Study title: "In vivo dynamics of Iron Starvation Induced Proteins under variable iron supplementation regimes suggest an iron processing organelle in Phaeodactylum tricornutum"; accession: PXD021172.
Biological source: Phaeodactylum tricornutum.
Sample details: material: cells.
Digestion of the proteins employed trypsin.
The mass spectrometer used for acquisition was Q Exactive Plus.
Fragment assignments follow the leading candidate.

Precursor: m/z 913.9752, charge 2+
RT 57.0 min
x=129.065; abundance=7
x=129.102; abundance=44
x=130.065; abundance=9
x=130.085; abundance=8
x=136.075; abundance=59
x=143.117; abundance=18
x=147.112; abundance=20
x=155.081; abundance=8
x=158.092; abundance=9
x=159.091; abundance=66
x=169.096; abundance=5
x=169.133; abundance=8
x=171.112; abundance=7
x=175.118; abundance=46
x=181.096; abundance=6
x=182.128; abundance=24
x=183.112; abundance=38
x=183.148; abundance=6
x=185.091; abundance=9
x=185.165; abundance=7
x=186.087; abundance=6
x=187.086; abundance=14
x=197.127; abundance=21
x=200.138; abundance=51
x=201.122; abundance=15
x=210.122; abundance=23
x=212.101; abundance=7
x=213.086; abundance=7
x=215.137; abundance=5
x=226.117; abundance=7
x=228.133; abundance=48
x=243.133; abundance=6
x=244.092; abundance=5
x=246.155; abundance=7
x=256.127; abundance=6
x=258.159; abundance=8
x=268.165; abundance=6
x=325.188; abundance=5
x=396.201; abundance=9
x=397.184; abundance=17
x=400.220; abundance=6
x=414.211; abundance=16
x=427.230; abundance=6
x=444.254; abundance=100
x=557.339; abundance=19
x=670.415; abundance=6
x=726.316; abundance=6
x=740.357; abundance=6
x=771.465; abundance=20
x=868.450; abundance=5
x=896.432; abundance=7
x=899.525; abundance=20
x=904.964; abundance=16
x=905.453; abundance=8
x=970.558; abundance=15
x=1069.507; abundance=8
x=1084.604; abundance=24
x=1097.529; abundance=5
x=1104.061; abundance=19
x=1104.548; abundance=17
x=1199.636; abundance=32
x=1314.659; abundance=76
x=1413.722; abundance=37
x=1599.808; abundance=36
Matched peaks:
175.118: y1
246.155: y2
444.254: y4
557.339: y5
670.415: y6
771.465: y7
899.525: y8
970.558: y9
1084.604: y10
1199.636: y11
1314.659: y12
1413.722: y13
1599.808: y14
228.133: b2
414.211: b3
158.092: y1-NH3
427.230: y4-NH3
210.122: b2-H2O
396.201: b3-H2O
397.184: b3-NH3
200.138: a2
904.964: precursor-H2O++
905.453: precursor-NH3++
186.087: internal NA
197.127: internal TL-H2O
215.137: internal TL
159.091: immonium W
Proposed sequence: QVWVDDNAQTLLPTAR
Posterior probability: 99%
Mods: none
Chemical formula: C80H127N23O26
Calculated monoisotopic mass: 1825.9323 Da
Error: +2.0 ppm
Explained intensity: 62%
Cleavages seen: 13 of 15
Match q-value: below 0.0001
Neutral mass: 1825.936 Da
Stretches of unproven order: Q1-V2, P13-T14